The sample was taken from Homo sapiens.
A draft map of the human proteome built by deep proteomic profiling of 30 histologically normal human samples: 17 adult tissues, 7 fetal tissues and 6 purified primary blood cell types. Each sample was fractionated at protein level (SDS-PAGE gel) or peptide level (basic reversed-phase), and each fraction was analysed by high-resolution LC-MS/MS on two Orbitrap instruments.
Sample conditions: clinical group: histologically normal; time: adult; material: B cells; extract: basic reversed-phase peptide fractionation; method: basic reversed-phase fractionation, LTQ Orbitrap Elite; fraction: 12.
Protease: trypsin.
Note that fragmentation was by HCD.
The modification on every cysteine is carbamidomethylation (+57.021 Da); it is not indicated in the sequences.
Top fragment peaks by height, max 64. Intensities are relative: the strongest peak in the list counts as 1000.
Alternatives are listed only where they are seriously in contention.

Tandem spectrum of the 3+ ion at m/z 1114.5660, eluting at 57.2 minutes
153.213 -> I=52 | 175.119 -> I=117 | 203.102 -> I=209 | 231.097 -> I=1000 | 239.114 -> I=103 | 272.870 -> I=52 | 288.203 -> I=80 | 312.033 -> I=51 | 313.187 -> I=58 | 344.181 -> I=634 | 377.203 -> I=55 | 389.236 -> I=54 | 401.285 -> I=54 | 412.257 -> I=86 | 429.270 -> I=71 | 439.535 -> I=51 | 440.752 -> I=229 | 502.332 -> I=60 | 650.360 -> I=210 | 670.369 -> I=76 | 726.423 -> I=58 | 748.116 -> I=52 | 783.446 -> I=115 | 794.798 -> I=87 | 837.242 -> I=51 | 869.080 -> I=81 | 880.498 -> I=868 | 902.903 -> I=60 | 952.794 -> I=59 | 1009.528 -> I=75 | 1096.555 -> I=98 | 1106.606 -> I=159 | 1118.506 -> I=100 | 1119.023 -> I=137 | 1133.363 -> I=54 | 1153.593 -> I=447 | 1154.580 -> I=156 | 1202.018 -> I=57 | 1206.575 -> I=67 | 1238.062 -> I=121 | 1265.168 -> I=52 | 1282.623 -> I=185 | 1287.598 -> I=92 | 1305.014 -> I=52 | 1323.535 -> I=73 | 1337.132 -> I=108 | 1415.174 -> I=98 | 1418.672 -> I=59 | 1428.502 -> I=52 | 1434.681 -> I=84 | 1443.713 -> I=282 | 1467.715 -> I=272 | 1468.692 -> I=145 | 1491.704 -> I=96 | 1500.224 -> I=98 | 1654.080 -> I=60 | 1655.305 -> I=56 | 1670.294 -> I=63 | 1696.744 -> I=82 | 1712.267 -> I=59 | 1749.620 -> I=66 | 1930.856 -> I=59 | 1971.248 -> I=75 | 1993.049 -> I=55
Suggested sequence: TEIIGGVVVHTPISQNGGDGQEGSEPGSHTILR
P(correct): 99%
Mods: none
Elemental formula: C141H229N43O51
Precursor mass error: +3.4 ppm
Explained intensity: 57%
Backbone bonds with an ion: 15 of 32
Protein: Pleckstrin homology domain-containing family A member 2 (PLEKHA2, Q9HB19)
Residues: 148-180
Measured neutral mass: 3340.676 Da
Marked peaks:
- 175.12: y1
- 203.10: a2
- 231.10: b2
- 239.11: HT internal
- 288.20: y2
- 313.19: GGVV internal
- 344.18: b3
- 401.29: y3
- 440.75: y8++
- 502.33: y4
- 670.37: b7
- 726.42: y6
- 783.45: y7
- 880.50: y8
- 1009.53: y9
- 1106.61: b11
- 1153.59: y11
- 1282.62: y12
- 1434.68: y29-NH3++
- 1467.72: y14